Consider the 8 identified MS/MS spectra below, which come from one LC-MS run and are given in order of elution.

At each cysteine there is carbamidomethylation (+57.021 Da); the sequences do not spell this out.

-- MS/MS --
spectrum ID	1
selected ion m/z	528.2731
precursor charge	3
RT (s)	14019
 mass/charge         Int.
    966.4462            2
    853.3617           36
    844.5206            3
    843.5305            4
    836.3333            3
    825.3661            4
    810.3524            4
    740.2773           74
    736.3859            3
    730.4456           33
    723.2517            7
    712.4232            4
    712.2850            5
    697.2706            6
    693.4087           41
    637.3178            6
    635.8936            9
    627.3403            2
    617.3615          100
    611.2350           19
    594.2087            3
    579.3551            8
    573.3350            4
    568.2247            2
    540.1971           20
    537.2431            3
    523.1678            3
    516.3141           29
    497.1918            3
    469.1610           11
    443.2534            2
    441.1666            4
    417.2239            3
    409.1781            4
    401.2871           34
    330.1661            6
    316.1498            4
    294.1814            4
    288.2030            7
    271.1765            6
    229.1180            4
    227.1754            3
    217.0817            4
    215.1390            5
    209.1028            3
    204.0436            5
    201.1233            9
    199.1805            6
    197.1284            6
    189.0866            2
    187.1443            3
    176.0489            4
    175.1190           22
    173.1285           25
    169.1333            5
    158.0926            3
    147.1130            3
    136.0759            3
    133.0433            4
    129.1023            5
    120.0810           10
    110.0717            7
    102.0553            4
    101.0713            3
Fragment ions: [(175.1190, "y1"), (288.2030, "y2"), (401.2871, "y3"), (516.3141, "y4"), (617.3615, "y5"), (730.4456, "y6"), (843.5305, "y7"), (204.0436, "b1"), (469.1610, "b3"), (540.1971, "b4"), (611.2350, "b5"), (740.2773, "b6"), (853.3617, "b7"), (966.4462, "b8"), (158.0926, "y1-NH3"), (271.1765, "y2-NH3"), (523.1678, "b4-NH3"), (594.2087, "b5-NH3"), (723.2517, "b6-NH3"), (836.3333, "b7-NH3"), (176.0489, "a1"), (441.1666, "a3"), (712.2850, "a6"), (825.3661, "a7"), (187.1443, "int IT-CO"), (189.0866, "int TD-CO"), (197.1284, "int IT-H2O"), (199.1805, "int II-CO"), (201.1233, "int DL-CO"), (209.1028, "int HA"), (215.1390, "int IT"), (217.0817, "int TD"), (227.1754, "int II"), (229.1180, "int DL"), (330.1661, "int ITD"), (443.2534, "int IITD"), (101.0713, "imm. Q"), (102.0553, "imm. E"), (110.0717, "imm. H"), (133.0433, "imm. C(cam)")]
Top hit: [+43.0058]-CQHAAEIITDLLR
Match confidence: near certain, 99%
Also possible: none

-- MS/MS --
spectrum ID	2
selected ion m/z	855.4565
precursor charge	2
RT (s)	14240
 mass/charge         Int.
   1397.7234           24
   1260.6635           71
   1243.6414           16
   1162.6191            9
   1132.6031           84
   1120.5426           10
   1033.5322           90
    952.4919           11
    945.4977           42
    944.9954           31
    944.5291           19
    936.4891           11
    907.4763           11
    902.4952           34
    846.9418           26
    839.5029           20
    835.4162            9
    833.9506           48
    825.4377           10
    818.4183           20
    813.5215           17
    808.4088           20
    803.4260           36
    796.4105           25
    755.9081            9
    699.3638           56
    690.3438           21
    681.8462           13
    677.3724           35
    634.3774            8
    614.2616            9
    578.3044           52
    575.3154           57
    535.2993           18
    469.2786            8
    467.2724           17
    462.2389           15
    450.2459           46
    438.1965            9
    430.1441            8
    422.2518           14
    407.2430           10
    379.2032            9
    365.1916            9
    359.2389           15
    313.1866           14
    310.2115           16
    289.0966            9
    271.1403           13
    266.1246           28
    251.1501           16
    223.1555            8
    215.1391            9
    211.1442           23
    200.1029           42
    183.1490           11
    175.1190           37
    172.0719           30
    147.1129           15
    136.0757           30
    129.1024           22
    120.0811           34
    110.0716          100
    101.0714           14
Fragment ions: [(175.1190, "y1"), (359.2389, "y3"), (575.3154, "y5"), (690.3438, "y6"), (803.4260, "y7"), (902.4952, "y8"), (1033.5322, "y9"), (1132.6031, "y10"), (1260.6635, "y11"), (1397.7234, "y12"), (699.3638, "y12²⁺"), (755.9081, "y13²⁺"), (200.1029, "b2"), (313.1866, "b3"), (450.2459, "b4"), (578.3044, "b5"), (677.3724, "b6"), (808.4088, "b7"), (907.4763, "b8"), (1243.6414, "y11-NH3"), (422.2518, "a4"), (846.9418, "p-NH3²⁺"), (223.1555, "int LH-CO"), (251.1501, "int LH"), (266.1246, "int HQ"), (365.1916, "int HQV"), (101.0714, "imm. Q"), (110.0716, "imm. H")]
Top hit: [+43.0058]-GVLHQVMVLDSEALR
Match confidence: near certain, 99%
Also possible: none

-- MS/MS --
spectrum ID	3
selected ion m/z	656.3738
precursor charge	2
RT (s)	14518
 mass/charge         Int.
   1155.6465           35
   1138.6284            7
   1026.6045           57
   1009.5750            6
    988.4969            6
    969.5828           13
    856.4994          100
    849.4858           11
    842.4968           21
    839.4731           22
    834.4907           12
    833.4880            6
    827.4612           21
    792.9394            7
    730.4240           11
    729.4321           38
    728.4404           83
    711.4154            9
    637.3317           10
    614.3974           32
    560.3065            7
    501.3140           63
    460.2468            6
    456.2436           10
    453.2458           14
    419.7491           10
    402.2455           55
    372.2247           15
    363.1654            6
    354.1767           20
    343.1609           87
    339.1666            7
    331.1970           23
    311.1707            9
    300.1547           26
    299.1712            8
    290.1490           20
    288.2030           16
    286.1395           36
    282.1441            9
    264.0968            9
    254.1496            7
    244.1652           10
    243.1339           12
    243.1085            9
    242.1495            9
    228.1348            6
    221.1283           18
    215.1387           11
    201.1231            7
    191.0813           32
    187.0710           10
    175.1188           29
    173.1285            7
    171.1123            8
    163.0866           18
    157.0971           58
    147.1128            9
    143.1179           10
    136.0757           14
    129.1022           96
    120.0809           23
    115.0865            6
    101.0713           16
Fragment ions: [(175.1188, "y1"), (288.2030, "y2"), (402.2455, "y3"), (501.3140, "y4"), (614.3974, "y5"), (728.4404, "y6"), (856.4994, "y7"), (969.5828, "y8"), (1026.6045, "y9"), (1155.6465, "y10"), (157.0971, "b1"), (286.1395, "b2"), (343.1609, "b3"), (456.2436, "b4"), (711.4154, "y6-NH3"), (839.4731, "y7-NH3"), (1009.5750, "y9-NH3"), (1138.6284, "y10-NH3"), (129.1022, "a1"), (143.1179, "int GL-CO"), (171.1123, "int GL"), (187.0710, "int EG"), (228.1348, "int NL"), (242.1495, "int LQ"), (243.1085, "int QN"), (282.1441, "int EGL-H2O"), (299.1712, "int GLQ"), (300.1547, "int EGL"), (101.0713, "imm. Q")]
Top hit: [+43.0058]-IEGLQNLVNLR
Match confidence: near certain, 99%
Also possible: none

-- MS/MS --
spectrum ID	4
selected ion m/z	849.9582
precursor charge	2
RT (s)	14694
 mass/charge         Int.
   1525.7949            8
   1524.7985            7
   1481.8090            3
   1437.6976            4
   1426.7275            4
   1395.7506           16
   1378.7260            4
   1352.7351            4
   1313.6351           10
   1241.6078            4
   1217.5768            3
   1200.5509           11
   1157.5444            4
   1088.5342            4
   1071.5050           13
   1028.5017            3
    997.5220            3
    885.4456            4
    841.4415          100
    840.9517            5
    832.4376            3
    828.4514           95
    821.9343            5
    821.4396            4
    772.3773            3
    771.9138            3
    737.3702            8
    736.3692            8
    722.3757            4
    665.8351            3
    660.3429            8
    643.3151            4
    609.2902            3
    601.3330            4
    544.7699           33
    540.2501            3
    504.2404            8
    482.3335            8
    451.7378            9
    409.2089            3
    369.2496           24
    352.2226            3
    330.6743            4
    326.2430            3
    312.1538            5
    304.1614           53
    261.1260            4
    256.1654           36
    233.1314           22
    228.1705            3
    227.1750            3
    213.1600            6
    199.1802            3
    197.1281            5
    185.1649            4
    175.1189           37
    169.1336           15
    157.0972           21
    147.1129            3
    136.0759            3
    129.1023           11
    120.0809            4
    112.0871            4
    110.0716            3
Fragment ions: [(175.1189, "y1"), (304.1614, "y2"), (504.2404, "y4"), (660.3429, "y5"), (451.7378, "y7²⁺"), (1088.5342, "y9"), (544.7699, "y9²⁺"), (1217.5768, "y10"), (609.2902, "y10²⁺"), (665.8351, "y11²⁺"), (722.3757, "y12²⁺"), (771.9138, "y13²⁺"), (157.0972, "b1"), (256.1654, "b2"), (369.2496, "b3"), (482.3335, "b4"), (1395.7506, "b12"), (1524.7985, "b13"), (643.3151, "y5-NH3"), (885.4456, "y7-NH3"), (1071.5050, "y9-NH3"), (1200.5509, "y10-NH3"), (1313.6351, "y11-NH3"), (1426.7275, "y12-NH3"), (1525.7949, "y13-NH3"), (1378.7260, "b12-NH3"), (129.1023, "a1"), (228.1705, "a2"), (840.9517, "p-H2O²⁺"), (841.4415, "p-NH3²⁺"), (185.1649, "int VI-CO"), (199.1802, "int IL-CO"), (213.1600, "int VI"), (227.1750, "int IL"), (326.2430, "int VIL"), (112.0871, "imm. R-NH3")]
Top hit: [+43.0058]-LVILEGELERAEER
Match confidence: near certain, 99%
Also possible: none

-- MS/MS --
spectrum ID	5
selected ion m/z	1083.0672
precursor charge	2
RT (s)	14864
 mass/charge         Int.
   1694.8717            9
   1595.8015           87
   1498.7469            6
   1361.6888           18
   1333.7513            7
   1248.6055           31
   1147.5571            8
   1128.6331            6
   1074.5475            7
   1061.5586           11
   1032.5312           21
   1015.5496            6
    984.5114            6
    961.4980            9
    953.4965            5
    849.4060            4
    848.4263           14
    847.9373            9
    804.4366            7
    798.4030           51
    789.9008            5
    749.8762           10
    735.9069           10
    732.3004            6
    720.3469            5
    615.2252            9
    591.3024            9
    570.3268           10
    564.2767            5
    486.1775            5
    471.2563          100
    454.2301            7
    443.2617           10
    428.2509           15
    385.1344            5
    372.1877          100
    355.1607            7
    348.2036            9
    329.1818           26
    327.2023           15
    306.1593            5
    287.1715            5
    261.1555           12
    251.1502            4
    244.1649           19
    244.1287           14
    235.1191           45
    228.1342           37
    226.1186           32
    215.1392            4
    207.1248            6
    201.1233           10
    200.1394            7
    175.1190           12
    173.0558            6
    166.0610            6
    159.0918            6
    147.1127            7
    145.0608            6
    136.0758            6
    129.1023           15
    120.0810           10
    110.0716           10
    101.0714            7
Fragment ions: [(175.1190, "y1"), (306.1593, "y2"), (591.3024, "y4"), (720.3469, "y5"), (961.4980, "y7"), (1032.5312, "y8"), (1147.5571, "y9"), (1248.6055, "y10"), (1361.6888, "y11"), (1498.7469, "y12"), (749.8762, "y12²⁺"), (1595.8015, "y13"), (798.4030, "y13²⁺"), (1694.8717, "y14"), (847.9373, "y14²⁺"), (145.0608, "b1"), (244.1287, "b2"), (372.1877, "b3"), (471.2563, "b4"), (570.3268, "b5"), (804.4366, "b7"), (226.1186, "b2-H2O"), (355.1607, "b3-NH3"), (454.2301, "b4-NH3"), (443.2617, "a4"), (1074.5475, "p-NH3²⁺"), (200.1394, "int VQ-CO"), (207.1248, "int PH-CO"), (215.1392, "int IT"), (228.1342, "int VQ"), (235.1191, "int PH"), (251.1502, "int HI"), (327.2023, "int VQV"), (348.2036, "int PHI"), (564.2767, "int PHITD"), (101.0714, "imm. Q"), (110.0716, "imm. H"), (159.0918, "imm. W")]
Top hit: [+43.0058]-TVQVVPHITDAIQEWVMR
Match confidence: near certain, 99%
Also possible: none

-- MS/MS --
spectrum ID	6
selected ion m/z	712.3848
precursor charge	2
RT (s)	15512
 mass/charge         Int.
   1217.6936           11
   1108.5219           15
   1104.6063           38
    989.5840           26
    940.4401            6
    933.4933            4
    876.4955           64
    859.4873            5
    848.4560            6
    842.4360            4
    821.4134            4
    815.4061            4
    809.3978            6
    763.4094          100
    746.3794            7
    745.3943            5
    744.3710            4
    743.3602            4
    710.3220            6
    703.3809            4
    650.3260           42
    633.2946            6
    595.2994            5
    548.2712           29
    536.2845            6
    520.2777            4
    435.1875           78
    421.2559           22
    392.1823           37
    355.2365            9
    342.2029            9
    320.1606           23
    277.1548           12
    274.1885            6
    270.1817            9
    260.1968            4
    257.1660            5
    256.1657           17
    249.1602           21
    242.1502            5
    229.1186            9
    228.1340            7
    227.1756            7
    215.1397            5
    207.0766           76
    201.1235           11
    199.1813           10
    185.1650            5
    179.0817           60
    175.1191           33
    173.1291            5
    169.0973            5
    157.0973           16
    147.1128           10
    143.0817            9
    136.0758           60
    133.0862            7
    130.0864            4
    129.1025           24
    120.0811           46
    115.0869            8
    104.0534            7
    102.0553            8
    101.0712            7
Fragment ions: [(175.1191, "y1"), (274.1885, "y2"), (421.2559, "y3"), (536.2845, "y4"), (650.3260, "y5"), (763.4094, "y6"), (876.4955, "y7"), (989.5840, "y8"), (1104.6063, "y9"), (1217.6936, "y10"), (207.0766, "b1"), (320.1606, "b2"), (435.1875, "b3"), (548.2712, "b4"), (633.2946, "y5-NH3"), (745.3943, "y6-H2O"), (746.3794, "y6-NH3"), (179.0817, "a1"), (520.2777, "a4"), (703.3809, "p-H2O²⁺"), (199.1813, "int LI-CO"), (201.1235, "int LD-CO"), (227.1756, "int LI"), (228.1340, "int LN"), (229.1186, "int LD"), (342.2029, "int LDL"), (120.0811, "imm. F"), (136.0758, "imm. Y")]
Top hit: [+43.0058]-YLDLILNDFVR
Match confidence: near certain, 99%
Also possible: none

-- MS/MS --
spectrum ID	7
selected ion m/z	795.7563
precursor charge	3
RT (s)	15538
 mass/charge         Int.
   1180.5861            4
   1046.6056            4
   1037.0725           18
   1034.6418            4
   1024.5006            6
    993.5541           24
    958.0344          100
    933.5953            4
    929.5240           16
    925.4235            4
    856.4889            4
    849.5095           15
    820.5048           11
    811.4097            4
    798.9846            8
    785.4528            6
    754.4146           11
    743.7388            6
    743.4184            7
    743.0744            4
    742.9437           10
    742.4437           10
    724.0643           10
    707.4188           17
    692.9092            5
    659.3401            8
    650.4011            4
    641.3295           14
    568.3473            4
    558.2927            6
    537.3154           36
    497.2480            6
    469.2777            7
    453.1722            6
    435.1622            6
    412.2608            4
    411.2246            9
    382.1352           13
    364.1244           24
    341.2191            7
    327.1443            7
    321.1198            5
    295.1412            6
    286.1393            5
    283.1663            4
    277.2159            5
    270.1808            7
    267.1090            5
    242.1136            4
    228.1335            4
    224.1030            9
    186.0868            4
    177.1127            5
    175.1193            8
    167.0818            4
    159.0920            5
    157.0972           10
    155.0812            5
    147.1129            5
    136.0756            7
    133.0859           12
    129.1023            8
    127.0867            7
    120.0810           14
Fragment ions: [(175.1193, "y1"), (692.9092, "y13²⁺"), (742.4437, "y14²⁺"), (798.9846, "y15²⁺"), (849.5095, "y16²⁺"), (929.5240, "y17²⁺"), (958.0344, "y18²⁺"), (993.5541, "y19²⁺"), (1037.0725, "y20²⁺"), (724.0643, "y21³⁺"), (743.0744, "y22³⁺"), (382.1352, "b4-H2O"), (453.1722, "b5-H2O"), (224.1030, "int GPS-H2O"), (242.1136, "int GPS"), (742.9437, "y14²⁺ isotope")]
Top hit: [+43.0058]-DGPSAGCTIVTALLSLAMGRPVR
Match confidence: very likely, 90%
Also possible: none

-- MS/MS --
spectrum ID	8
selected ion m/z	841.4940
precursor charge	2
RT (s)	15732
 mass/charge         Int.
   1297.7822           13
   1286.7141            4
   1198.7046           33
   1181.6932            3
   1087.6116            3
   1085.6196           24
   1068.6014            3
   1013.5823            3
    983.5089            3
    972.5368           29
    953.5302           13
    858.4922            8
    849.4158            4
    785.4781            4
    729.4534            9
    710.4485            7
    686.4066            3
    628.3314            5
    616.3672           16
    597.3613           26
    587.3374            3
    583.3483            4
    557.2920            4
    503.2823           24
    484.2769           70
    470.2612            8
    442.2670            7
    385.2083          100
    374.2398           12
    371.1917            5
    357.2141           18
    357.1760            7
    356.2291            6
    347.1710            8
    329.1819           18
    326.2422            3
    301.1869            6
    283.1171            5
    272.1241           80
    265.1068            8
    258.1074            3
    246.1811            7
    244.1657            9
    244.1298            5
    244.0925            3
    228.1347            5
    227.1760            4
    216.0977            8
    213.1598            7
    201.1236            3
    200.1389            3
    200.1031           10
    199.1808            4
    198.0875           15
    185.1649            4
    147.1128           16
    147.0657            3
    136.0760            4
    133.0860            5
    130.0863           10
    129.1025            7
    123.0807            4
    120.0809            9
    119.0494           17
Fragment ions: [(147.1128, "y1"), (246.1811, "y2"), (374.2398, "y3"), (503.2823, "y4"), (616.3672, "y5"), (729.4534, "y6"), (858.4922, "y7"), (972.5368, "y8"), (1085.6196, "y9"), (1198.7046, "y10"), (1297.7822, "y11"), (272.1241, "b2"), (385.2083, "b3"), (484.2769, "b4"), (597.3613, "b5"), (710.4485, "b6"), (953.5302, "b8"), (129.1025, "y1-H2O"), (130.0863, "y1-NH3"), (356.2291, "y3-H2O"), (1068.6014, "y9-NH3"), (244.1298, "a2"), (357.2141, "a3"), (185.1649, "int LV-CO"), (199.1808, "int LL-CO"), (200.1389, "int LN-CO"), (213.1598, "int LV"), (216.0977, "int NE-CO"), (227.1760, "int LL"), (228.1347, "int LN"), (244.0925, "int NE"), (258.1074, "int EQ"), (326.2422, "int LLV"), (357.1760, "int LNE"), (371.1917, "int LEQ"), (470.2612, "int LLNE")]
Top hit: [+43.0058]-DLLVLLNEILEQVK
Match confidence: near certain, 99%
Also possible: none

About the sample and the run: The biological material was derived from Homo sapiens. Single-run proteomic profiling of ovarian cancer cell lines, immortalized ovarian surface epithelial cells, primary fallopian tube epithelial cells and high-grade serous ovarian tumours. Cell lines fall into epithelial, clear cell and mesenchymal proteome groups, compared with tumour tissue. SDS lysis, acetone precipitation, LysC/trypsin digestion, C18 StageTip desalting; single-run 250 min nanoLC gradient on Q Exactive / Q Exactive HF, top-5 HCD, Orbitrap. The sample: material: cell line; strain: SNU119. The enzyme used for digestion was trypsin. Fragmentation: HCD.